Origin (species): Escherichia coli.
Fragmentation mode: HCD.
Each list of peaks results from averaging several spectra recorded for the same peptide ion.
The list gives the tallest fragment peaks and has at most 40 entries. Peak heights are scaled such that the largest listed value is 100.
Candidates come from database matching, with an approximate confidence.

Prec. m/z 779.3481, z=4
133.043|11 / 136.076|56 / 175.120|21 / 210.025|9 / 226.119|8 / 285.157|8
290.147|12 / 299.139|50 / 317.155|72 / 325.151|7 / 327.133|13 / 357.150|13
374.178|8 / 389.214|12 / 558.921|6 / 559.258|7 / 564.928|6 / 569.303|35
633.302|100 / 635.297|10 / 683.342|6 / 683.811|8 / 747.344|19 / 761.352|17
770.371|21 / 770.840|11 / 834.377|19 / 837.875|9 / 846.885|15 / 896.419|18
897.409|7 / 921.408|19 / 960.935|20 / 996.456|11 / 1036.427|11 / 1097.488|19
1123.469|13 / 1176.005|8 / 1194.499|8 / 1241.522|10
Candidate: YYNN[Deamidated]DAREPKNPQTVEASDSSNPM[Oxidation]VDR
Chance of being right: 40%
Also possible: YYN[Deamidated]NDAREPKNPQTVEASDSSNPM[Oxidation]VDR 35%; YYNNDAREPKN[Deamidated]PQTVEASDSSNPM[Oxidation]VDR 20%
Assigned peaks (top candidate):
ion	m/z
imm. Y	136.076
y(1)	175.120
PQ internal	226.119
y(5)-CH4SO^2	285.157
y(2)	290.147
a(2)	299.139
y(5)^2	317.155
b(2)	327.133
y(6)^2	374.178
y(3)	389.214
b(14)^3	564.928
y(5)-CH4SO	569.303
y(5)	633.302
y(6)-CH4SO	683.342
b(11)^2	683.811
y(6)	747.344
y(7)-CH4SO	770.371
y(7)	834.377
b(14)-H2O^2	837.875
b(14)^2	846.885
b(15)^2	896.419
y(8)	921.408
b(16)^2	960.935
b(17)^2	996.456
y(9)	1036.427
b(19)^2	1097.488
y(10)	1123.469
b(21)-NH3^2	1176.005
y(11)	1194.499